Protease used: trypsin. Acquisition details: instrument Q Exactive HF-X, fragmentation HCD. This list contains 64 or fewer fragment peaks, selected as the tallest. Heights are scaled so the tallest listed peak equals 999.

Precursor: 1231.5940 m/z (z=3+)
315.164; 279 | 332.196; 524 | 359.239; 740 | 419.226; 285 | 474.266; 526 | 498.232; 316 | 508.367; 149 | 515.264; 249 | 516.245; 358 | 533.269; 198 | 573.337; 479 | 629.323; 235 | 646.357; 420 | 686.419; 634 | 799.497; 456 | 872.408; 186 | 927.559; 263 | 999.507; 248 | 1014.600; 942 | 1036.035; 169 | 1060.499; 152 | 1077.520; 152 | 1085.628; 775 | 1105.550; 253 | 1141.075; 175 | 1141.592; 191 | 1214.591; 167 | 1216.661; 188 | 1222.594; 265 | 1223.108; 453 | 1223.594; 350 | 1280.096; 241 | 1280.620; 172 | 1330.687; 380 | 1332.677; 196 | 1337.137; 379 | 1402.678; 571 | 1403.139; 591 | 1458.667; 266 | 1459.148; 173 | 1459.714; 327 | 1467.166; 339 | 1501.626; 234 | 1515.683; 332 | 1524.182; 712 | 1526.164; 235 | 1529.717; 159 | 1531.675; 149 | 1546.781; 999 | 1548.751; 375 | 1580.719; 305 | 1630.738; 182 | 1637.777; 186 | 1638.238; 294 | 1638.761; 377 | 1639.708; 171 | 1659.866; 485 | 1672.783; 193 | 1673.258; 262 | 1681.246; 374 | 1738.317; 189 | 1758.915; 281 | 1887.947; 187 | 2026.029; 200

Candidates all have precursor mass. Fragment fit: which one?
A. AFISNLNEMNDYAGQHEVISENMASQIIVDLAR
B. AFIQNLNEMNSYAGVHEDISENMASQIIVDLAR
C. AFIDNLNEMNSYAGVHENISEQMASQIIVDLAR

(A)
Matched fragment ions of the b and y series: 24 for A, 12 for B and 13 for C.

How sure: very strong
Labelled peaks: y3 = 359.24 | y4 = 474.27 | y5 = 573.34 | y6 = 686.42 | y7 = 799.50 | y8 = 927.56 | y9 = 1014.60 | y10 = 1085.63 | y11 = 1216.66 | y14 = 1546.78 | y15 = 1659.87 | y16 = 1758.92 | y17 = 1887.95 | y20++ = 1105.55 | y21++ = 1141.08 | y22++ = 1222.59 | y24++ = 1337.14 | y25++ = 1402.68 | y26++ = 1467.17 | y29++ = 1637.78 | b3 = 332.20 | b4 = 419.23 | b5 = 533.27 | b6 = 646.36 | y26-NH3++ = 1458.67 | y27-NH3++ = 1515.68 | y30-NH3++ = 1672.78 | b5-H2O = 515.26 | b5-NH3 = 516.25 | b6-NH3 = 629.32 | b8-NH3 = 872.41 | int ISN = 315.16